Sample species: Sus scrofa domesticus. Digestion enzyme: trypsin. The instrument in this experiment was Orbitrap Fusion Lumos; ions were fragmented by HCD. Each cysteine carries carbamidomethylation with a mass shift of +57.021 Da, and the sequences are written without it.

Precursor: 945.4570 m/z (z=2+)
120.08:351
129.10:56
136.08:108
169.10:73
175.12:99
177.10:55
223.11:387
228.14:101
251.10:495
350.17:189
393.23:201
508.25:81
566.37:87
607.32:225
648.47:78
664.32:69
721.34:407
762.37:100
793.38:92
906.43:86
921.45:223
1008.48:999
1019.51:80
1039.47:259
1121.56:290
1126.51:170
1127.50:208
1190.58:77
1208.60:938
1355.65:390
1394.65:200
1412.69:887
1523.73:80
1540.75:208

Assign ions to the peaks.
- y1, 175.12
- y3, 393.23
- y4, 508.25
- y5, 607.32
- y7, 793.38
- y8, 921.45
- y9, 1008.48
- y10, 1121.56
- y11, 1208.60
- y12, 1355.65
- y13, 1412.69
- y14, 1540.75
- b2, 251.10
- b3, 350.17
- y11-H2O, 1190.58
- y14-NH3, 1523.73
- b6-H2O, 664.32
- a2, 223.11
- VQ internal, 228.14
- immonium F, 120.08
- immonium Y, 136.08

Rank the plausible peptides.
  SYVQGFSLSQADVDAFR: near certain

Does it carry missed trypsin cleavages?
Zero.